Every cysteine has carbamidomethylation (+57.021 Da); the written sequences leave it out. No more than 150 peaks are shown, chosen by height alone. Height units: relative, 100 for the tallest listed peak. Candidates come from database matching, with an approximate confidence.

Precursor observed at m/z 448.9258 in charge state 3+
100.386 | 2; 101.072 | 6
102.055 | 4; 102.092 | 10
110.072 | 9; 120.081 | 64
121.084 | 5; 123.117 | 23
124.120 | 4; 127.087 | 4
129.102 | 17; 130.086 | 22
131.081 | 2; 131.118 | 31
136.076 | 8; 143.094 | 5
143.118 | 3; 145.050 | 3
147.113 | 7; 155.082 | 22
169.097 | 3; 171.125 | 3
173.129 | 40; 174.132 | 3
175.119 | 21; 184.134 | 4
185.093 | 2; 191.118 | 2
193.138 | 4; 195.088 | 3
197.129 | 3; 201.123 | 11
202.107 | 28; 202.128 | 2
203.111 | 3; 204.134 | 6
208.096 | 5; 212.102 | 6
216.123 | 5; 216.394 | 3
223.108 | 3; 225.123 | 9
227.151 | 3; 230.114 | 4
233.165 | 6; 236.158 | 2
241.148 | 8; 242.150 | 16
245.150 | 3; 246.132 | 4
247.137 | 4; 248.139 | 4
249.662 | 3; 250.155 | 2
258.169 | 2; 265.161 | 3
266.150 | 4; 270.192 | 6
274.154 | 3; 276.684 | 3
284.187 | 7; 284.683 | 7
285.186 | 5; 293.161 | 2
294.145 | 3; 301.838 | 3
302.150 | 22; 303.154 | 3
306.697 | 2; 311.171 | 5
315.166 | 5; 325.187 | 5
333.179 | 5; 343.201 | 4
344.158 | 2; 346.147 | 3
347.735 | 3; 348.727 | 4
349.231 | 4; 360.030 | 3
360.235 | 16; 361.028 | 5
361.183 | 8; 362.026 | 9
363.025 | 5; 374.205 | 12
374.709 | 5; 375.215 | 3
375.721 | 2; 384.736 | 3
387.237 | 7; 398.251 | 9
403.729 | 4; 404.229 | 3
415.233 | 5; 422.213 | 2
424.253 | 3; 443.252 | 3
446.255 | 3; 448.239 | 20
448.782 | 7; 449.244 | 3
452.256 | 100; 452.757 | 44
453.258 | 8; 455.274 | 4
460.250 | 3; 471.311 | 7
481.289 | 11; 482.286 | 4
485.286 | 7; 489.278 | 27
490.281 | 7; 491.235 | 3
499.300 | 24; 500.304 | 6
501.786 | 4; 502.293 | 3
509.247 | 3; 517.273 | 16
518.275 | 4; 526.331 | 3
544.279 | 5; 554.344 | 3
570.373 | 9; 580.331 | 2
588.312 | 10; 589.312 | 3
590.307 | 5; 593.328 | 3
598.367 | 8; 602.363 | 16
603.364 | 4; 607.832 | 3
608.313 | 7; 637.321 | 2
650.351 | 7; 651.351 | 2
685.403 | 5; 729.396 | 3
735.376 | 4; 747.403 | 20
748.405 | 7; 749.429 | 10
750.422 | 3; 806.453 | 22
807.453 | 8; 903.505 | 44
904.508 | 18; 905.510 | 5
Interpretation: unknown

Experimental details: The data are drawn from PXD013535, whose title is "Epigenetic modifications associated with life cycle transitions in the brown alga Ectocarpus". Derived from Ectocarpus siliculosus. The sample: strain: Ec32; material: histones from isolated nuclei; extract: acid-extracted histones, SDS-PAGE gel band, protease digest. Proteins were subjected to digestion with trypsin. Instrument: Q Exactive HF-X (fragmentation by HCD).